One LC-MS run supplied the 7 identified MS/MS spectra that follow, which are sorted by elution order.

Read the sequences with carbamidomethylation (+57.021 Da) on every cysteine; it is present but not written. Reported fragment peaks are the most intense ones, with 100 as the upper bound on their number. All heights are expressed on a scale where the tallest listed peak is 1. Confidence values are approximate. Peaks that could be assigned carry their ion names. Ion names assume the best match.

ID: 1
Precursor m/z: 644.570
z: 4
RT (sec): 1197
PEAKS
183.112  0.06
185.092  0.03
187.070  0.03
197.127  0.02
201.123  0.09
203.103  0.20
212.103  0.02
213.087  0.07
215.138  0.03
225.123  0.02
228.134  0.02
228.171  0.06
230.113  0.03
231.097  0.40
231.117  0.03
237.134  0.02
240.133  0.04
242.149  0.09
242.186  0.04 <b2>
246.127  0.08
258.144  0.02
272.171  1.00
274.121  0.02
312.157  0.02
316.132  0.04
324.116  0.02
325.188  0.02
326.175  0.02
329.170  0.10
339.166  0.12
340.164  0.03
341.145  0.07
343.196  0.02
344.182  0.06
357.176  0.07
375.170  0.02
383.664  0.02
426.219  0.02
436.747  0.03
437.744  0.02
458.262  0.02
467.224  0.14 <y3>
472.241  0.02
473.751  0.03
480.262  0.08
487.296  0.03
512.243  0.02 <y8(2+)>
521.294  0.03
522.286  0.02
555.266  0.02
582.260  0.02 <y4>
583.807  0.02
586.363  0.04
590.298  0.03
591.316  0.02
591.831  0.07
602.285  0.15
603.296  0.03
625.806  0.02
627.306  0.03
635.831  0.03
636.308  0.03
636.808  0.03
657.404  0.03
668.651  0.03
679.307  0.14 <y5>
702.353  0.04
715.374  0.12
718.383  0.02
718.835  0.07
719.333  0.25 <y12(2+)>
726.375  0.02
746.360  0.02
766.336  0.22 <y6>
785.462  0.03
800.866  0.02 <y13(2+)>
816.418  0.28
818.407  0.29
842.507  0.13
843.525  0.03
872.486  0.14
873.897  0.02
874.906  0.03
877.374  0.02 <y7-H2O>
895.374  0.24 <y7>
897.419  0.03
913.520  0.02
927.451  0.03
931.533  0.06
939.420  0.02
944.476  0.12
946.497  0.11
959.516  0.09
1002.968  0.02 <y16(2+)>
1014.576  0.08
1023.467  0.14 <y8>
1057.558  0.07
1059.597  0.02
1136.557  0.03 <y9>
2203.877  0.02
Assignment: IKETVKEFYGEN[Deamidated]IKESPDYER (prob. 0.90); alternatively IKETVKEFYGENIKESPDYER via the M+1 peak (prob. 0.10)
The extra dalton could be deamidation or an isotope peak.

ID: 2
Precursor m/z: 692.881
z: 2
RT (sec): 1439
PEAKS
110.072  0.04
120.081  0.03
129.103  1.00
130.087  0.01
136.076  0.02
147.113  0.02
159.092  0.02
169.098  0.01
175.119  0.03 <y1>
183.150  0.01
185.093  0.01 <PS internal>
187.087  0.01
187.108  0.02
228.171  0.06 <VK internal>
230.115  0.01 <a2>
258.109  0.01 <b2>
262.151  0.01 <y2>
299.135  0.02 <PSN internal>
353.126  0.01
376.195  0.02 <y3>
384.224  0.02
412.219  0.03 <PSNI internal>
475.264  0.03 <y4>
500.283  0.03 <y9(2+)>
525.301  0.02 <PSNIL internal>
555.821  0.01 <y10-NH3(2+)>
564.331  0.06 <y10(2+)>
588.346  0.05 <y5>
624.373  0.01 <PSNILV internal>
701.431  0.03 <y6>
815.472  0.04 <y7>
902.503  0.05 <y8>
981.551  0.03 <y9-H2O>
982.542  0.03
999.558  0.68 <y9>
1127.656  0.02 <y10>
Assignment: [Carbamyl]-DVKPSNILVNSR (prob. 0.99)

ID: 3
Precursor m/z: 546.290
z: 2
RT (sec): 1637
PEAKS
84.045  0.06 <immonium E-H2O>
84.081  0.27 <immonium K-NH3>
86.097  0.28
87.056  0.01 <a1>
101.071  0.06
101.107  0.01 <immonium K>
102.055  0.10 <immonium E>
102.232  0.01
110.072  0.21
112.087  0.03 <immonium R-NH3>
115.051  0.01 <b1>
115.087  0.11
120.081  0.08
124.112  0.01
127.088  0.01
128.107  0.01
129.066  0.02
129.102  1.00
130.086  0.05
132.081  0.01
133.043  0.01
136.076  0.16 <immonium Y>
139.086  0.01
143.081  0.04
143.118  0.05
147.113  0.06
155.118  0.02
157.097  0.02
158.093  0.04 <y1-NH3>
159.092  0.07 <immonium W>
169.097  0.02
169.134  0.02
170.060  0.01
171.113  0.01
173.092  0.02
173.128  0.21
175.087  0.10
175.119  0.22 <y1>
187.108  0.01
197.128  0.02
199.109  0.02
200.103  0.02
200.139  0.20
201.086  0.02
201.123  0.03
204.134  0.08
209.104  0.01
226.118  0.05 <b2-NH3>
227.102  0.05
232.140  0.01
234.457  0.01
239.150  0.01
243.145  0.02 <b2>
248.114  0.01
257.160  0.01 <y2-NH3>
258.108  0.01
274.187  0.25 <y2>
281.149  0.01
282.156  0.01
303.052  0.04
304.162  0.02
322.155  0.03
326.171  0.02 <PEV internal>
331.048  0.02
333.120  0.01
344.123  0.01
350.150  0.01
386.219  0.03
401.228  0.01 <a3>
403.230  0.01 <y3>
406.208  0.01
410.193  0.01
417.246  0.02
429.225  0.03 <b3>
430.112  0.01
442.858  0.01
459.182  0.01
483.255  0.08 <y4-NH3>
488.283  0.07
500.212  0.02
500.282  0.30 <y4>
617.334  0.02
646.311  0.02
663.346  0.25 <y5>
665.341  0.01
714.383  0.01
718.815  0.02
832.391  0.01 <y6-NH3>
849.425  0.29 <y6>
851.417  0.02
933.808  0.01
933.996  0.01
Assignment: [Carbamyl]-AKWYPEVR (prob. 0.90)

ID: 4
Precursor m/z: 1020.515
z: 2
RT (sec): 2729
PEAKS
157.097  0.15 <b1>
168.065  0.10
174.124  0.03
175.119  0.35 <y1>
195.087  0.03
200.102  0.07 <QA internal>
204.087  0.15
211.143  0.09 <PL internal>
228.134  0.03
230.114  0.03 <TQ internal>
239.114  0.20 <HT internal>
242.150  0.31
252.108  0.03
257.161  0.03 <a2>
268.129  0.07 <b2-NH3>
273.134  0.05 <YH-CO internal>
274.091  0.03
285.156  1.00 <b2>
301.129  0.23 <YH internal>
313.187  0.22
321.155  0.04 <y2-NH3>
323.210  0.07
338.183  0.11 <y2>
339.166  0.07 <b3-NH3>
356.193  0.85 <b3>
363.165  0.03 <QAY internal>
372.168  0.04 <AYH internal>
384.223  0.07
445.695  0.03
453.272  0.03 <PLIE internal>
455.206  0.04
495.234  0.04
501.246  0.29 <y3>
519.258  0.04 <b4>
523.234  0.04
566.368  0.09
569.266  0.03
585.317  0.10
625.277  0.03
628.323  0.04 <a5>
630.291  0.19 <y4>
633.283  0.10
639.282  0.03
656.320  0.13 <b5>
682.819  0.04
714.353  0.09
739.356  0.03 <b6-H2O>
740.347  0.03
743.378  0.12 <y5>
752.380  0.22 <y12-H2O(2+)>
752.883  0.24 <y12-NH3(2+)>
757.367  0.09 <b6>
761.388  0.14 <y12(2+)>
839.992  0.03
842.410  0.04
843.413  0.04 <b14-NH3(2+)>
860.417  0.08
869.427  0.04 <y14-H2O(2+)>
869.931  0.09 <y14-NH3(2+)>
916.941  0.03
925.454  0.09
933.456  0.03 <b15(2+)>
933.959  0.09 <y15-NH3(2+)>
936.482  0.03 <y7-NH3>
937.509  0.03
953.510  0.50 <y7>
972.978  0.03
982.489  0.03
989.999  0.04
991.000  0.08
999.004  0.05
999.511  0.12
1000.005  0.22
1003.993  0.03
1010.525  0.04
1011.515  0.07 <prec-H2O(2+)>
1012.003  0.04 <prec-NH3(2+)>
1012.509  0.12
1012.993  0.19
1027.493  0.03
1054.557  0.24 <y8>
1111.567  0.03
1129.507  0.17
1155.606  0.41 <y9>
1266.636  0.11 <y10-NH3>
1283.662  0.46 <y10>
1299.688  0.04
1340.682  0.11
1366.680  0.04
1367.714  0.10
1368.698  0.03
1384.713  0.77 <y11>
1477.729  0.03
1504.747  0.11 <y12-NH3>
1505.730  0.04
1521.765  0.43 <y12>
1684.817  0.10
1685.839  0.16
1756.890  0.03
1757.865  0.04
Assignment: [Carbamyl]-LQAYHTQTTPLIEYYR (prob. 0.99)

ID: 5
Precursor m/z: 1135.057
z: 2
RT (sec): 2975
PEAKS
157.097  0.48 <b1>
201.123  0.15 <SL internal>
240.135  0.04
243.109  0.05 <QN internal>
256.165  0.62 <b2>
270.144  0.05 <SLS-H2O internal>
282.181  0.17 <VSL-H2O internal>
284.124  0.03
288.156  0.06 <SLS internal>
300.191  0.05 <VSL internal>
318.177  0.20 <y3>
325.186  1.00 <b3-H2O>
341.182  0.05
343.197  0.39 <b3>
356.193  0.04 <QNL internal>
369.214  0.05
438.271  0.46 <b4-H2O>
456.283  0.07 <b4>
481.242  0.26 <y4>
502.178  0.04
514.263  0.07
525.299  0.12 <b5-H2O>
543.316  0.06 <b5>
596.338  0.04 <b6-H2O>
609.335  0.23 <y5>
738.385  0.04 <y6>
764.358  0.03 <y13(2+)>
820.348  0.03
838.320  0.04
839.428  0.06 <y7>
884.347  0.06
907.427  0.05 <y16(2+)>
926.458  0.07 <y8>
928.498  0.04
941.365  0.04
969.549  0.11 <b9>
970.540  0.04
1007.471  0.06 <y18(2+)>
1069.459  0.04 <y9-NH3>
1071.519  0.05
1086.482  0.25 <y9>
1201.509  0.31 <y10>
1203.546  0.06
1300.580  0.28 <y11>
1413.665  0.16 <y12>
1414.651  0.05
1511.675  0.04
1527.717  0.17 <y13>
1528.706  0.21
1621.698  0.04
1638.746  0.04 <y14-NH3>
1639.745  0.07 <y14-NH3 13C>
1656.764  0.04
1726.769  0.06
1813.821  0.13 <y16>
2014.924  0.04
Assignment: [Carbamyl]-LVSLSAQNLVDCSTEKYGNK (prob. 0.99)

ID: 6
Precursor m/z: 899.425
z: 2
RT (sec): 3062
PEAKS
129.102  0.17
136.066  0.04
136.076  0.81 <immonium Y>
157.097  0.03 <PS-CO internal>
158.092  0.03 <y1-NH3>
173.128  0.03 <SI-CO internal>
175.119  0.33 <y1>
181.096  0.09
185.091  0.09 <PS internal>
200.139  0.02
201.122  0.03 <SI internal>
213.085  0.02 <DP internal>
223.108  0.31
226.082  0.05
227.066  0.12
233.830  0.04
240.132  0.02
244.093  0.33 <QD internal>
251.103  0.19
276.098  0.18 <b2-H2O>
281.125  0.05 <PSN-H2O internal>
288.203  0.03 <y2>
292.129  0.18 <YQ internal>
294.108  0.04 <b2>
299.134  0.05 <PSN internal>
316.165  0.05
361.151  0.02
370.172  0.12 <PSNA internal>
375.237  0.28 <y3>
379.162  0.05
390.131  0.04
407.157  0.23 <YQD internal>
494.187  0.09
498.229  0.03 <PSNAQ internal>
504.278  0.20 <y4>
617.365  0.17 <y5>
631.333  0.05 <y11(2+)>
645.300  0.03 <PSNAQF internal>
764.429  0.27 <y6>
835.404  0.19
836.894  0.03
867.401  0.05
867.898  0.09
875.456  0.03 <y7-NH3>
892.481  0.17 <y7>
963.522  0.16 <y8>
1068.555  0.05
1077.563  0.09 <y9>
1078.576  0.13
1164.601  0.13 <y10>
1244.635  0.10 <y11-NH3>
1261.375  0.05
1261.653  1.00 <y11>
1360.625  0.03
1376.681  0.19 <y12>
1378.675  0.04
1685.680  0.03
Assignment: [Carbamyl]-SYQDPSNAQFLESIR (prob. 0.99)

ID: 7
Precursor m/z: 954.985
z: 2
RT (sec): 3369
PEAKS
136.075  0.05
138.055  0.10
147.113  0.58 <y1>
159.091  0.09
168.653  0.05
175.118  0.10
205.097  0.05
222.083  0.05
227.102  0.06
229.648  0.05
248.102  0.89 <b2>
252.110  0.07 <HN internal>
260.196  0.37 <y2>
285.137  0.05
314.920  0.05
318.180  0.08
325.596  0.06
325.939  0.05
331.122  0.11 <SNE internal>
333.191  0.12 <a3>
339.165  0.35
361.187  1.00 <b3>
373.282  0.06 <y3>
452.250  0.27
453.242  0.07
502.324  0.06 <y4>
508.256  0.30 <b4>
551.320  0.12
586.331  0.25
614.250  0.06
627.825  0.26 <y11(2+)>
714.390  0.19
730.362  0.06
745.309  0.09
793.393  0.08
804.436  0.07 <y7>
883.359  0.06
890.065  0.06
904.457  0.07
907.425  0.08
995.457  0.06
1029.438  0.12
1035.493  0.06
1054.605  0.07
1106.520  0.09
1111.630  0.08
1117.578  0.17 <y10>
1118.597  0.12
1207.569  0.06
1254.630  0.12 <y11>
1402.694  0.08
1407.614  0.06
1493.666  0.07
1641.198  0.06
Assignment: [Carbamyl]-GFLFFHNQATSNEIIK (prob. 0.99)

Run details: The sample material stems from Homo sapiens. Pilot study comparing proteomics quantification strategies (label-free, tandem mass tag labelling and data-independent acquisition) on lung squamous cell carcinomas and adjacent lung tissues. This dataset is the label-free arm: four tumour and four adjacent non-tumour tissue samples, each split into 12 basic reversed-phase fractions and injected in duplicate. The sample: material: lung tissue; clinical group: adjacent non-tumor lung; method: label-free LC-MS/MS, Q Exactive, basic reversed-phase fractionation; fraction: bRPLC fraction 02. Proteins were proteolysed with trypsin. Peptide fragmentation: HCD.